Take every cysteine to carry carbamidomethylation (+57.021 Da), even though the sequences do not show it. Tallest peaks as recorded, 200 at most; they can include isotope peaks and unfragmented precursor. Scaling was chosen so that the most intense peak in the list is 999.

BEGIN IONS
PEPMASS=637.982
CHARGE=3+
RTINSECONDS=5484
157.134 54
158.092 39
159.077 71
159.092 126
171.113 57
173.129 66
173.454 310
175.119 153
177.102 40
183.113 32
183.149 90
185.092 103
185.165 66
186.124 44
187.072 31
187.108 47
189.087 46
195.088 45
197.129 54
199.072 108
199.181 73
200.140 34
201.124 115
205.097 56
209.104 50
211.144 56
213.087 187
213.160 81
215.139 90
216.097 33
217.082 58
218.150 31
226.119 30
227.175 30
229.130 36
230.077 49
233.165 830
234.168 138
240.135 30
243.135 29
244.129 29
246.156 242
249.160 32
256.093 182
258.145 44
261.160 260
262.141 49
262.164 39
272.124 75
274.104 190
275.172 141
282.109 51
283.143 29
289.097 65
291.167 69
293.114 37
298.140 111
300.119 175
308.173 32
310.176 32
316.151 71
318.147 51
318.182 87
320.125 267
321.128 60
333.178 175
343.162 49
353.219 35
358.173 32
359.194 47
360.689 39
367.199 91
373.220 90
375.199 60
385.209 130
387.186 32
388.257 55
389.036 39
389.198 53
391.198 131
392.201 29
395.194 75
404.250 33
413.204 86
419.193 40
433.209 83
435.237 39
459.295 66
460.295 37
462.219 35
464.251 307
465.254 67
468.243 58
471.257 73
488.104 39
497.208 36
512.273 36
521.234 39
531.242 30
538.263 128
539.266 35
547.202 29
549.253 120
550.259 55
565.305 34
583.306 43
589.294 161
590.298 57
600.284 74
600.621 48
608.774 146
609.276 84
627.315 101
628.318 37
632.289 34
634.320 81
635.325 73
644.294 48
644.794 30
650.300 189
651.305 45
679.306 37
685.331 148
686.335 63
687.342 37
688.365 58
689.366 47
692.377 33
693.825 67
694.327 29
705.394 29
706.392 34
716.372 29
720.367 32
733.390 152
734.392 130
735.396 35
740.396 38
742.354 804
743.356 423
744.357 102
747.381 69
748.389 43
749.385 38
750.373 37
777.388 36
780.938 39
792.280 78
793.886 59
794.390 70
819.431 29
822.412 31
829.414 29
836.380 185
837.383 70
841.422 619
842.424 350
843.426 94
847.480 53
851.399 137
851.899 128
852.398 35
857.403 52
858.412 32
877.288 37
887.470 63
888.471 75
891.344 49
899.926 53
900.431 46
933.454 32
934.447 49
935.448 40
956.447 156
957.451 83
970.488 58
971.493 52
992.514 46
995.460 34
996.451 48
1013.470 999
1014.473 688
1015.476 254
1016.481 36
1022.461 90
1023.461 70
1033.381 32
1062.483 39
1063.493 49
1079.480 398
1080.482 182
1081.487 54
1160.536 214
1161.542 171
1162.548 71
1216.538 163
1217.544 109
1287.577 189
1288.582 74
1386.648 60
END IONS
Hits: {"LPDSIVAHGWWTSEGEK": "confident, 99%"}
Formula: C87H126N22O27; Calculated mass: 1910.9163 Da; Explained intensity: 21%; Bonds covered: 14 of 16; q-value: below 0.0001; From protein: Methionine--tRNA ligase (metG, Q8RE57); Protein positions: 282-298; Taxon: Fusobacterium nucleatum
Annotation:
333.178,y3
462.219,y4
549.253,y5
650.300,y6
836.380,y7
1022.461,y8
1079.480,y9
1216.538,y10
608.774,y10(2+)
1287.577,y11
644.294,y11(2+)
1386.648,y12
693.825,y12(2+)
750.373,y13(2+)
793.886,y14(2+)
851.399,y15(2+)
899.926,y16(2+)
600.284,y16(3+)
211.144,b2
413.204,b4
258.145,y2-H2O
316.151,y3-NH3
531.242,y5-H2O
632.289,y6-H2O
395.194,b4-H2O
183.149,a2
385.209,a4
159.092,immonium W
550.259,y5 iso1
600.621,y16(3+) iso1
609.276,y10(2+) iso1
644.794,y11(2+) iso1
651.305,y6 iso1
694.327,y12(2+) iso1
794.390,y14(2+) iso1
837.383,y7 iso1
851.899,y15(2+) iso1
852.398,y15(2+) iso2
900.431,y16(2+) iso1
1023.461,y8 iso1
1080.482,y9 iso1
1081.487,y9 iso2
1217.544,y10 iso1
1288.582,y11 iso1
Apparently also in the isolation window: LFGDVGFYEAR, 2+, precursor 637.32. Ions: y1 175.119, y2 246.156, b2 261.160, b3 318.182, y3 375.199, b4 433.209, y4 538.263, y5 685.331, y6 742.354, y7 841.422, y8 956.447, y9 1013.470, y10 1160.536

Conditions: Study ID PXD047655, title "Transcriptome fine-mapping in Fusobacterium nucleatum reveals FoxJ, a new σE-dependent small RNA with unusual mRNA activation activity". The material is from Fusobacterium nucleatum subsp. nucleatum ATCC 23726. Sample details: strain: ATCC 23726; material: cells; genome: NZ_CP028109.1. Enzymatic digestion was performed using trypsin. Note that the data were acquired on Orbitrap Fusion with HCD fragmentation.